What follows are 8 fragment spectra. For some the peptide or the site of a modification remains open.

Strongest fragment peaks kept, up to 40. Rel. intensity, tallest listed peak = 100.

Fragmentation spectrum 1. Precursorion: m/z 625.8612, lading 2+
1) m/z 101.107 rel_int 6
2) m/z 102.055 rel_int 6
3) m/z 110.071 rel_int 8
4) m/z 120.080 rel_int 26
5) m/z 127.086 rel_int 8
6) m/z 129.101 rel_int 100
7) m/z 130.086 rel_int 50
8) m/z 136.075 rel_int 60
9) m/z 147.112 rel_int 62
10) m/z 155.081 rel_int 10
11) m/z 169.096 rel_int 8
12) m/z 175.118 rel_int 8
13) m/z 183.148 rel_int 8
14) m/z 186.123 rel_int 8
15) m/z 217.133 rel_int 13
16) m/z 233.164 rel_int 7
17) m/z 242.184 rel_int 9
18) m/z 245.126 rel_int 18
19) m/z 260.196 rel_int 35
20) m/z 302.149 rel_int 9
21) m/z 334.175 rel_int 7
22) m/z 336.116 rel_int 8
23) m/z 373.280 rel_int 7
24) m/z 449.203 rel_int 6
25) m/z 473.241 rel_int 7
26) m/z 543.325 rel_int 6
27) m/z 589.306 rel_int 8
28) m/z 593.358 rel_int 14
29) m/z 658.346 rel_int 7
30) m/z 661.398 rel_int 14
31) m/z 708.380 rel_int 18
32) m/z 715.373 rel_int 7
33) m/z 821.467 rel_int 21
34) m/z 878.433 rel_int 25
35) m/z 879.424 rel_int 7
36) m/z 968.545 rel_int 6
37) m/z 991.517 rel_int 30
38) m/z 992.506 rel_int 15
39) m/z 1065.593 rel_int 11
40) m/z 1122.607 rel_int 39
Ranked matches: unassigned

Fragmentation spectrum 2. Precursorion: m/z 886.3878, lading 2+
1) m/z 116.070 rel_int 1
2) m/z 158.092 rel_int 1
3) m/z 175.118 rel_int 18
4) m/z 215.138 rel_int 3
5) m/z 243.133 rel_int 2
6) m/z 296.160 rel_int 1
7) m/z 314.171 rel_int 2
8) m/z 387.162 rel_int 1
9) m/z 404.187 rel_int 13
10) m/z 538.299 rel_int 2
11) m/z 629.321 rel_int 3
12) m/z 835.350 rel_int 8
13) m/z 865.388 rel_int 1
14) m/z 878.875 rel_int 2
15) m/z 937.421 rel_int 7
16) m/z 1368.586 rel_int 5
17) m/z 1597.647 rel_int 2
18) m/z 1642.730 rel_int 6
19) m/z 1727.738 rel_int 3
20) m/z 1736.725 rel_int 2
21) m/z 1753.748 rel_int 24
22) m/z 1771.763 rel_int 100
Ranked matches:
1) ELAVQSATDTNTDNDR, carrying a sodium ion in place of a proton (+21.982 Da) at an undetermined site (confidence 40%)
Peaks accounted for: [(158.092, "y1-17"), (175.118, "y1"), (215.138, "a2"), (243.133, "b2"), (296.160, "b3-18"), (314.171, "b3"), (387.162, "y3-17"), (404.187, "y3"), (835.350, "y7"), (937.421, "b9"), (1368.586, "b13"), (1597.647, "b15"), (1642.730, "y15"), (1771.763, "precursor")]

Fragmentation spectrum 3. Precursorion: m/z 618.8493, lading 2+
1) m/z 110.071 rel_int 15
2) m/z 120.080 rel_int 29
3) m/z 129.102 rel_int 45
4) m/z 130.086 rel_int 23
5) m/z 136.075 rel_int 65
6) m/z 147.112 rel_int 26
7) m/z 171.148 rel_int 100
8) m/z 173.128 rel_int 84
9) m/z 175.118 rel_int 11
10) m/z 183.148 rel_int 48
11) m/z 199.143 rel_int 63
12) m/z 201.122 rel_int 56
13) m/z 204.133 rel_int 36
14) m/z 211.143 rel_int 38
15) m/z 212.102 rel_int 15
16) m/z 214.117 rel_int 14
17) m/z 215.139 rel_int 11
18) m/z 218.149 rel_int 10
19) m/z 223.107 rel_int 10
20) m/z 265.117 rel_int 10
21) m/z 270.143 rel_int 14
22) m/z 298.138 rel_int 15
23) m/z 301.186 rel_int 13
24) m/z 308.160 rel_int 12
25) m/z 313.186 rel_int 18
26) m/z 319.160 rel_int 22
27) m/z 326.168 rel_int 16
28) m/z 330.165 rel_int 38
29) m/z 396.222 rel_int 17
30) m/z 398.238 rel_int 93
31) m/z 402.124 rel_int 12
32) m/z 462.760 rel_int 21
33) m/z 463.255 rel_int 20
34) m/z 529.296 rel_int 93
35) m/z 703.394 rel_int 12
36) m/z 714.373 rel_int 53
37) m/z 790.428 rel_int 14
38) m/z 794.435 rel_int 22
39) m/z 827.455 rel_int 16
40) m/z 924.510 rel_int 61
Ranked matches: no reliable match

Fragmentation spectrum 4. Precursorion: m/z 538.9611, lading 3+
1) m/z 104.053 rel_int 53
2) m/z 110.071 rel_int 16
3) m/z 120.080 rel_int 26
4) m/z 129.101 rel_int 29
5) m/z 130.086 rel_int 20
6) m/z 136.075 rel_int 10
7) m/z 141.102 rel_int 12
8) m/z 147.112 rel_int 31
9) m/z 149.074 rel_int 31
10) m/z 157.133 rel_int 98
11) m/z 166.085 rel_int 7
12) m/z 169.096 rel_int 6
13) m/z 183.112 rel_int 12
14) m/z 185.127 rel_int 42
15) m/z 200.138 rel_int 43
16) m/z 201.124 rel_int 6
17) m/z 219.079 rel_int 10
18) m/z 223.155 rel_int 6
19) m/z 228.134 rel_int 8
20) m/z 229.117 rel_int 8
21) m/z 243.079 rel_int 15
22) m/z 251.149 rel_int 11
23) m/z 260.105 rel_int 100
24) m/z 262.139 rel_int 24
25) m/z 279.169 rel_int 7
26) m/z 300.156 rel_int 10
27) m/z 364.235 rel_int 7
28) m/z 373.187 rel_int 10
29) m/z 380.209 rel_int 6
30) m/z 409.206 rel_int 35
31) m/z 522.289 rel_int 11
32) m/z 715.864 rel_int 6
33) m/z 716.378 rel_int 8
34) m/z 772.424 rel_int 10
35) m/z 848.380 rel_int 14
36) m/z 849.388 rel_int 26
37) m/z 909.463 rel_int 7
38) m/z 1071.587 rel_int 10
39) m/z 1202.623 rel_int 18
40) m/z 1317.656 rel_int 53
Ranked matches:
1) LAIDMNK[Carbamidomethyl]IHIFDK (confidence 70%)
Peaks accounted for: [(104.053, "imm M"), (110.071, "imm H"), (120.080, "imm F"), (129.101, "y1-18"), (130.086, "y1-17"), (147.112, "y1"), (157.133, "a2"), (185.127, "b2"), (201.124, "ID-28 internal"), (223.155, "IH-28 internal"), (229.117, "ID internal"), (251.149, "IH internal"), (262.139, "y2"), (409.206, "y3"), (522.289, "y4"), (715.864, "y11^2"), (772.424, "y6"), (1071.587, "y8"), (1202.623, "y9"), (1317.656, "y10")]

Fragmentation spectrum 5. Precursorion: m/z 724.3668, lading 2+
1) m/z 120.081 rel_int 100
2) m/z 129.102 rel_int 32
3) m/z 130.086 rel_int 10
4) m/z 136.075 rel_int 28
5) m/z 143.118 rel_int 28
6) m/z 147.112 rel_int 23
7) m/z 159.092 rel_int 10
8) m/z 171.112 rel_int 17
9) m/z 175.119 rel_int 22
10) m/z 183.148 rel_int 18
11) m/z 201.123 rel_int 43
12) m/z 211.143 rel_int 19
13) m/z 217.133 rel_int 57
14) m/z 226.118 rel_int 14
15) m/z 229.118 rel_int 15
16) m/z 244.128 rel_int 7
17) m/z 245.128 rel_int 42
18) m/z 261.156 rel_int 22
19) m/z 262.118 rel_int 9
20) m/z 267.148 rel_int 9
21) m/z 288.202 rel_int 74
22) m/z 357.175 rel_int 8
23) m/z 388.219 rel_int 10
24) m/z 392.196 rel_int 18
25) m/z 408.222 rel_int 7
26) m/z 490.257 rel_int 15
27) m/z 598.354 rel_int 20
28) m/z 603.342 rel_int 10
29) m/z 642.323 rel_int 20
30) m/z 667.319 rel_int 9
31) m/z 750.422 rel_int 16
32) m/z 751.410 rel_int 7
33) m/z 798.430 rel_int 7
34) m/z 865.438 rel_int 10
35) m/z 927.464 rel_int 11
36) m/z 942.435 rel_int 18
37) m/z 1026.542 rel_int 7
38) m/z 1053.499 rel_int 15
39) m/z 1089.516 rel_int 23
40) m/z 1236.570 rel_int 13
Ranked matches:
1) IPFFNWSFFNK at M+1 (confidence 99%)
Peaks accounted for: [(120.081, "imm F"), (129.102, "y1-18"), (130.086, "y1-17"), (147.112, "y1"), (159.092, "imm W"), (183.148, "a2"), (211.143, "b2"), (244.128, "y2-17"), (261.156, "y2"), (392.196, "PFF internal"), (408.222, "y3"), (642.323, "y5"), (667.319, "y10^2"), (942.435, "y7"), (1089.516, "y8"), (1236.570, "y9")]

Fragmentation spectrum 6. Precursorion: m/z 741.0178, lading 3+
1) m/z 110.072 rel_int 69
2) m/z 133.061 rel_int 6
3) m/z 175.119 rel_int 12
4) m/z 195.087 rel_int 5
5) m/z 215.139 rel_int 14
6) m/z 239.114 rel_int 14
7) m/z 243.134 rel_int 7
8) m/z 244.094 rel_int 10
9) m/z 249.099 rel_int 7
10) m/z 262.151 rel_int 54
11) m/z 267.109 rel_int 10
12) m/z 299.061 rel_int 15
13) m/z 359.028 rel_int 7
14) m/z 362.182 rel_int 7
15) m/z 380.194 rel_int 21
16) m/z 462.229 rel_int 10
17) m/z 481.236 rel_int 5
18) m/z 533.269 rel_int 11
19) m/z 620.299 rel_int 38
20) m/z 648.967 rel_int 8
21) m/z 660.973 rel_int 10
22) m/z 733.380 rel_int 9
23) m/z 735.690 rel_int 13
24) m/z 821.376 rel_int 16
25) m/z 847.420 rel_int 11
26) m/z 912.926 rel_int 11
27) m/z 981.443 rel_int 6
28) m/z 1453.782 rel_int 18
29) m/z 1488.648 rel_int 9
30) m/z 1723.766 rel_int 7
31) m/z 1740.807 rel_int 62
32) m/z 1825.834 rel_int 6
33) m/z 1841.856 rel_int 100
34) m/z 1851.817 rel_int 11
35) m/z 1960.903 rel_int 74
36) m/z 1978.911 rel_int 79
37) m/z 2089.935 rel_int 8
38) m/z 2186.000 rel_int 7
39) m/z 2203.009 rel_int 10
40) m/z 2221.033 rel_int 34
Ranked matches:
1) LEHTVNNLGASSENLSAAESR, carrying a sodium ion in place of a proton (+21.982 Da) at an undetermined site (confidence 90%)
Peaks accounted for: [(110.072, "imm H"), (175.119, "y1"), (215.139, "a2"), (239.114, "HT internal"), (243.134, "b2"), (249.099, "EH-18 internal"), (262.151, "y2"), (267.109, "EH internal"), (362.182, "b3-18"), (380.194, "b3"), (462.229, "y4"), (481.236, "b4"), (533.269, "y5"), (620.299, "y6"), (733.380, "y7"), (821.376, "y16^2"), (847.420, "y8"), (912.926, "y18-17^2"), (1488.648, "b14"), (1723.766, "y17-17"), (1740.807, "y17"), (1841.856, "y18"), (1960.903, "y19-18"), (1978.911, "y19"), (2089.935, "y20-18"), (2221.033, "precursor")]

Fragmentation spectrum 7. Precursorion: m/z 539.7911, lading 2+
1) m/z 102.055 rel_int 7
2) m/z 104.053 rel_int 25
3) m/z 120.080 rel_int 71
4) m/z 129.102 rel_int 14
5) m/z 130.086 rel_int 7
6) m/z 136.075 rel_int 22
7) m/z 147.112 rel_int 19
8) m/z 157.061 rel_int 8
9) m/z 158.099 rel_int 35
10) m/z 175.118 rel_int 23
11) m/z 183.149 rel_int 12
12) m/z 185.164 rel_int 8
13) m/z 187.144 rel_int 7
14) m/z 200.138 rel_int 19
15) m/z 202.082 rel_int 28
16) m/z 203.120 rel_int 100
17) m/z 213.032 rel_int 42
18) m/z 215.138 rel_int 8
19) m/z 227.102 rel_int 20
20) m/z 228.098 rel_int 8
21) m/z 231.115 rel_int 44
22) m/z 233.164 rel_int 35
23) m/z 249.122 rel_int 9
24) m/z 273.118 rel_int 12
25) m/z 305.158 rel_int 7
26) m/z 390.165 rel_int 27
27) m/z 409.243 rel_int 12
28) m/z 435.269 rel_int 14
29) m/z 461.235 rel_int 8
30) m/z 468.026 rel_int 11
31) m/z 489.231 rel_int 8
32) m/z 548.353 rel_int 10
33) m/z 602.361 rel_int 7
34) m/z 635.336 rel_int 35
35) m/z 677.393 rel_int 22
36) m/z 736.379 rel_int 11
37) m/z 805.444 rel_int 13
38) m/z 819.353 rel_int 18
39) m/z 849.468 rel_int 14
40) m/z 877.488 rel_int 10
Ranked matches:
1) SNAQEIIFR at M+1 (confidence 99%)
Peaks accounted for: [(102.055, "imm E"), (120.080, "imm F"), (175.118, "y1"), (202.082, "b2"), (273.118, "b3"), (305.158, "y2-17"), (435.269, "y3"), (548.353, "y4"), (677.393, "y5"), (805.444, "y6")]

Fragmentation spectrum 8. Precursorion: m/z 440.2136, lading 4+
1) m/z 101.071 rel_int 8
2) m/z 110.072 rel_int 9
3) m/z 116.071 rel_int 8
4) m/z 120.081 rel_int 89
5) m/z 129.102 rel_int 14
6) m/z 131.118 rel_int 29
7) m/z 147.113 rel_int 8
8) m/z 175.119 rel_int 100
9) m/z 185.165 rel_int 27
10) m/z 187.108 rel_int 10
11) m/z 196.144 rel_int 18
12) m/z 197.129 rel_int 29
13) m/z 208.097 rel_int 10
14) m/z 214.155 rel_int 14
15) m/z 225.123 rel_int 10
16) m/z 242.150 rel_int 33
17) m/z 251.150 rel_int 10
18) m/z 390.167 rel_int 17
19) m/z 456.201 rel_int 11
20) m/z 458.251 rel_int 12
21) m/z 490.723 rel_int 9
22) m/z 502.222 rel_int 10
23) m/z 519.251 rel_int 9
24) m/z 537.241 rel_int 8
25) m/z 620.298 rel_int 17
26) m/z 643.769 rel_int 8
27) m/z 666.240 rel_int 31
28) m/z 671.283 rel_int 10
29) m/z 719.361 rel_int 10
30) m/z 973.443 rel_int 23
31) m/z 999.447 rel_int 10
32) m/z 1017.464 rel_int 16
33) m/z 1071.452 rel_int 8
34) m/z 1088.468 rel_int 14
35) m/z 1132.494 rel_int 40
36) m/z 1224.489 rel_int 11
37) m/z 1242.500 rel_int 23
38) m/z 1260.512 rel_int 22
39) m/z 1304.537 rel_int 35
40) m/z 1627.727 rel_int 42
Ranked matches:
1) IQLVGDDLFVTNTER and a calcium ion in place of two protons (+37.947 Da), position not fixed by the fragments (confidence 90%)
Peaks accounted for: [(101.071, "imm Q"), (120.081, "imm F"), (175.119, "y1"), (214.155, "a2"), (225.123, "b2-17"), (242.150, "b2"), (502.222, "y4-17"), (519.251, "y4"), (620.298, "y5"), (643.769, "y11-18^2"), (719.361, "y6"), (1132.494, "y9"), (1304.537, "y11"), (1627.727, "y14-17")]

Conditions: Digest: trypsin. For these measurements the instrument was Q Exactive. Where isotope peaks gave a fragment's charge, it was converted to its singly charged m/z.